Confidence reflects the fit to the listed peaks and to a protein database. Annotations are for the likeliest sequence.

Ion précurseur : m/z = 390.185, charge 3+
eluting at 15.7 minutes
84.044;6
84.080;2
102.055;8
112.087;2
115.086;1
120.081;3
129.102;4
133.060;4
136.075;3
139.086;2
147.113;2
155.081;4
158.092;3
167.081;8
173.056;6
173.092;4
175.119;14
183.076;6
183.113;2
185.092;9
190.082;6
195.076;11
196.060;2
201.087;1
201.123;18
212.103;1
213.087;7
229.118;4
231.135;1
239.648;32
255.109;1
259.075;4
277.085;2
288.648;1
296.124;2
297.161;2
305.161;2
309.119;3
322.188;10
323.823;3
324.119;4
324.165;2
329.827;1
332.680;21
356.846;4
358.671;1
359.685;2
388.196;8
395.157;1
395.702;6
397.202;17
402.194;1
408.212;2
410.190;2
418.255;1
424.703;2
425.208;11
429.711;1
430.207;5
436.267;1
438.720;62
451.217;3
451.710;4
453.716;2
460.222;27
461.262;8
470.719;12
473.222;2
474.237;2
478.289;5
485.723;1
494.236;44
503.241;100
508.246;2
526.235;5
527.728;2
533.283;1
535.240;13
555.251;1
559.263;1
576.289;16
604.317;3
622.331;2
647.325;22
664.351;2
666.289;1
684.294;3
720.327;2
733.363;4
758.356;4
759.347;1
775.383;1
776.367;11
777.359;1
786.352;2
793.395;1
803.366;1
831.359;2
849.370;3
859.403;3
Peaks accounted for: 175.12 y_1, 322.19 y_2, 478.29 y_3, 239.65 y_3²⁺, 297.16 y_4²⁺, 664.35 y_5, 332.68 y_5²⁺, 793.40 y_6, 397.20 y_6²⁺, 470.72 y_7²⁺, 535.24 y_8²⁺, 229.12 b_2, 158.09 y_1-NH3, 305.16 y_2-NH3, 461.26 y_3-NH3, 231.14 y_3-NH3²⁺, 576.29 y_4-NH3, 288.65 y_4-NH3²⁺, 647.33 y_5-NH3, 324.17 y_5-NH3²⁺, 775.38 y_6-H2O, 776.37 y_6-NH3, 388.20 y_6-H2O²⁺, 438.72 y_7-CH4SO²⁺, 503.24 y_8-CH4SO²⁺, 526.24 y_8-H2O²⁺, 201.12 a_2, 84.04 Imm-E-H2O, 102.06 Imm-E, 112.09 Imm-R-NH3, 120.08 Imm-F
Candidate: VEM(+15.99)EADRFR
ID confidence: 99%
Theoretical neutral mass: 1167.5343 Da
Matched intensity: 61%
Bond coverage: 8 of 8
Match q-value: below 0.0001
Order not fixed by the main ion series: none

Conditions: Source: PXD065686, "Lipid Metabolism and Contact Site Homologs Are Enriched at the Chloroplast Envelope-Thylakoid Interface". The sample was taken from Lathyrus oleraceus. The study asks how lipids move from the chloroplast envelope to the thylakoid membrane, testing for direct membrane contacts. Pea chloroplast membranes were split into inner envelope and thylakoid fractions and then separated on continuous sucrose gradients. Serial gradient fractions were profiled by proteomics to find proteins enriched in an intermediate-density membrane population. Sample conditions: material: chloroplast membrane fraction; extract: sucrose gradient membrane fraction, in-gel tryptic digest. enzyme=trypsin. Acquisition was done on Orbitrap Eclipse.